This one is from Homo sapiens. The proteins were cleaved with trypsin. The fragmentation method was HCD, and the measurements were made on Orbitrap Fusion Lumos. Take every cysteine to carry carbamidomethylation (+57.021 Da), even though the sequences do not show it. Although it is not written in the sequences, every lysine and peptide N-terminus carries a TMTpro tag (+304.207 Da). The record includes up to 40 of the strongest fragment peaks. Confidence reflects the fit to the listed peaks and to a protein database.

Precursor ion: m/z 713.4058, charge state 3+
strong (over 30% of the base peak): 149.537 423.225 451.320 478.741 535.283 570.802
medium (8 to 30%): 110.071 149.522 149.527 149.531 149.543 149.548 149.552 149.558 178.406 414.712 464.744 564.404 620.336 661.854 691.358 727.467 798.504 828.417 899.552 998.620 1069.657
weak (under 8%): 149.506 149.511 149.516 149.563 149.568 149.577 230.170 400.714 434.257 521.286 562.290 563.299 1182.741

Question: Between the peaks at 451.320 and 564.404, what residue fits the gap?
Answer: The gap equals 113.084 and corresponds to leucine or isoleucine (L/I), which has a residue mass of 113.084.

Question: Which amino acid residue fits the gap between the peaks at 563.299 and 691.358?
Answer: The residue matching the gap of 128.059 is glutamine (Q), residue mass 128.059.

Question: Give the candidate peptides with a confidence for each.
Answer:
  EEQHQLAVTAYLK	99%

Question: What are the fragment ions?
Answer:
y1 +K 451.320
y2 +L 564.404
y3 +Y 727.467
y4 +A 798.504
y5 +T 899.552
y6 +V 998.620
y7 +A 1069.657
y8 +L 1182.741
b1 +E 434.257
b2 +E 563.299
b3 +Q 691.358
b4 +H 828.417
b4^2+ 414.712
b5^2+ +Q 478.741
b6^2+ +L 535.283
b7^2+ +A 570.802
b8^2+ +V 620.336
b7-17^2+ 562.290
b9-18^2+ 661.854
Imm-H 110.071

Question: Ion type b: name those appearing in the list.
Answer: b1, b2, b3, b4, b5, b6, b7 and b8.

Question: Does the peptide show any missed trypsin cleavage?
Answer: None.